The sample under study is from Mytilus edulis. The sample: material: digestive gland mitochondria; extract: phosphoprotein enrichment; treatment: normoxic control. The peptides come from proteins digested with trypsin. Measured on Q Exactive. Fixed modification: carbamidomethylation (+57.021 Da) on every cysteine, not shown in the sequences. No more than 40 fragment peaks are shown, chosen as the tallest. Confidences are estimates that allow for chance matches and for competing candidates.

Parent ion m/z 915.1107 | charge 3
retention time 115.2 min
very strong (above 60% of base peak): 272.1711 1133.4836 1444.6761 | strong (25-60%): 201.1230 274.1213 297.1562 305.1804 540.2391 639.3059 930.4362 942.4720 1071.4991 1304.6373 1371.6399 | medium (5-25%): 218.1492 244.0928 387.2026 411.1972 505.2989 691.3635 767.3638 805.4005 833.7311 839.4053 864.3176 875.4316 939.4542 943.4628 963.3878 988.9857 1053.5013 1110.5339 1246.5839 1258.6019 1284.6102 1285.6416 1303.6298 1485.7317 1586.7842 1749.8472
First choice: DIPAQNEVQYTISNVEHNADTVSAK, probability 0.90
Calculated monoisotopic mass: 2742.3097 Da
Matched intensity: 36%
Bonds covered: 9 of 24
Stretches of unproven order: D1-N6, E7-I12, N14-V15, E16-H17, A19-D20, T21-V22, A24-K25
Peak identities:
a2	201.1230
y2	218.1492
PAQ internal	297.1562
y3	305.1804
PAQN internal	411.1972
y5	505.2989
PAQNE internal	540.2391
b6	639.3059
y7	691.3635
y8	805.4005
y17-NH3²⁺	930.4362
y10-H2O	1053.5013
y10	1071.4991
y12	1284.6102
y13	1371.6399